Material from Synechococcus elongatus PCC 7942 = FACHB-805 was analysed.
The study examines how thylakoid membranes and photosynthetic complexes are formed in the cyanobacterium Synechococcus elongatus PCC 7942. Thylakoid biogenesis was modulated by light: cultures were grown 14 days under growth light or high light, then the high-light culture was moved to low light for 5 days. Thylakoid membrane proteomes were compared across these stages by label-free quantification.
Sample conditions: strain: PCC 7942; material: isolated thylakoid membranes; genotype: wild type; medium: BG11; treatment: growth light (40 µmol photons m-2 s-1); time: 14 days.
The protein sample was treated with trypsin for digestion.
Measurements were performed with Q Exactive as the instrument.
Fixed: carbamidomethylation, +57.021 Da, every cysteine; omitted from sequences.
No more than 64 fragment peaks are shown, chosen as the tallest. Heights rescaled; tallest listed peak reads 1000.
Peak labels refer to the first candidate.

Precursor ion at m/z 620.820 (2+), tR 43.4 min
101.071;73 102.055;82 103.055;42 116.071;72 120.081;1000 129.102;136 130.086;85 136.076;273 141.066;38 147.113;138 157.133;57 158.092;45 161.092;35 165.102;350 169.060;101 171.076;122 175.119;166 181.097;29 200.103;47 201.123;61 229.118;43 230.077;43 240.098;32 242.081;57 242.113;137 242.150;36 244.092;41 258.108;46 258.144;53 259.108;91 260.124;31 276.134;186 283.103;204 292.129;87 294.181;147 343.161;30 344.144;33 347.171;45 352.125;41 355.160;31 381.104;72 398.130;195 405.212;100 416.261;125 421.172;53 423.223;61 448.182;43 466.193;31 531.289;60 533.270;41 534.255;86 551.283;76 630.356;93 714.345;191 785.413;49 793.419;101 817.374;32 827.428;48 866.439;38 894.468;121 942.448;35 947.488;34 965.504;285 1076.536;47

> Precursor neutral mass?
Result 1239.625 Da; calc: (m/z − 1.00728) × 2.

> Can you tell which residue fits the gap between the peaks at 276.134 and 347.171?
Taking the difference yields 71.037, in agreement with alanine (A), residue mass 71.037.

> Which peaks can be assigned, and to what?
y1 +R	175.119
y3 +QL	416.261
y4 +D	531.289
y5 +V	630.356
y6 +Y	793.419
y7 +T	894.468
y8 +A	965.504
b2 +FQ	276.134
b3 +A	347.171
y1-NH3	158.092
y8-H2O	947.488
y9-NH3	1076.536
b2-NH3	259.108
int(QA)	200.103
int(QL)	242.150
int(DQ)	244.092
int(VDQ)	343.161
imm Q	101.071
imm F	120.081
imm Y	136.076

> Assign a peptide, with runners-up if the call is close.
FQATYVDQLR 99%
Probable co-eluting peptide: EGNDLYQEFK [z=2] - y1 147.113, y2 294.181, y3 423.223, y4 551.283, y5 714.345, y6 827.428